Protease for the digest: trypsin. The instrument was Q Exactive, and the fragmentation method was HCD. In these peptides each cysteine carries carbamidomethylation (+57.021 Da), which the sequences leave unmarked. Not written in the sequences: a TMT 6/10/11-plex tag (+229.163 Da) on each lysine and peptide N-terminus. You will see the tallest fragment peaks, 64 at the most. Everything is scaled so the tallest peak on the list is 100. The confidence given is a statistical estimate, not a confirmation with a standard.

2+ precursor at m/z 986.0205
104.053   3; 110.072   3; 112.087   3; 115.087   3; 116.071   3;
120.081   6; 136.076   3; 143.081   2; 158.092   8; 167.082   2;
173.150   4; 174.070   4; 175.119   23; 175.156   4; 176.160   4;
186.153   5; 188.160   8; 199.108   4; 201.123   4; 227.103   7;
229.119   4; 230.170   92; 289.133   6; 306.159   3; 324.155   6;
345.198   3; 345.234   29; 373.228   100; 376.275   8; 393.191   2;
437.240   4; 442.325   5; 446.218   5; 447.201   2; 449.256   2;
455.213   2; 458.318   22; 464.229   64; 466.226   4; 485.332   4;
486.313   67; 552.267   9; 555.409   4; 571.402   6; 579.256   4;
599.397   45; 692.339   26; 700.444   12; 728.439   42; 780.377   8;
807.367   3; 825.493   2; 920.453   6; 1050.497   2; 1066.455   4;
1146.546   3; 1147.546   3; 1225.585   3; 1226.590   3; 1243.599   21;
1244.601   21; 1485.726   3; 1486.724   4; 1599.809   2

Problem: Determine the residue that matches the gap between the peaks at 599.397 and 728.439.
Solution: The residue matching the gap of 129.042 is glutamate (E), residue mass 129.043.

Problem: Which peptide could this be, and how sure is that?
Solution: E(+14.02)ILEPPEIDLDASMR
Confidence in the match: 90%

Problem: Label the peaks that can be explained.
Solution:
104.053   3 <M immonium>; 110.072   3 <none>; 112.087   3 <R-NH3 immonium>; 115.087   3 <none>; 116.071   3 <none>;
120.081   6 <none>; 136.076   3 <none>; 143.081   2 <none>; 158.092   8 <y1-NH3>; 167.082   2 <none>;
173.150   4 <none>; 174.070   4 <none>; 175.119   23 <y1>; 175.156   4 <none>; 176.160   4 <none>;
186.153   5 <none>; 188.160   8 <none>; 199.108   4 <EP-CO internal>; 201.123   4 <ID-CO internal>; 227.103   7 <EP internal>;
229.119   4 <ID internal>; 230.170   92 <cleaved tag>; 289.133   6 <y2-NH3>; 306.159   3 <y2>; 324.155   6 <EPP internal>;
345.198   3 <none>; 345.234   29 <a1>; 373.228   100 <b1>; 376.275   8 <none>; 393.191   2 <y3>;
437.240   4 <LEPP internal>; 442.325   5 <none>; 446.218   5 <y4-H2O>; 447.201   2 <y4-NH3>; 449.256   2 <none>;
455.213   2 <PEID internal>; 458.318   22 <a2>; 464.229   64 <y4>; 466.226   4 <none>; 485.332   4 <none>;
486.313   67 <b2>; 552.267   9 <PPEID internal>; 555.409   4 <none>; 571.402   6 <a3>; 579.256   4 <y5>;
599.397   45 <b3>; 692.339   26 <y6>; 700.444   12 <a4>; 728.439   42 <b4>; 780.377   8 <none>;
807.367   3 <y7>; 825.493   2 <b5>; 920.453   6 <y8>; 1050.497   2 <none>; 1066.455   4 <none>;
1146.546   3 <y10>; 1147.546   3 <y10 M+1>; 1225.585   3 <y11-H2O>; 1226.590   3 <y11-H2O M+1>; 1243.599   21 <y11>;
1244.601   21 <y11 M+1>; 1485.726   3 <y13>; 1486.724   4 <y13 M+1>; 1599.809   2 <none>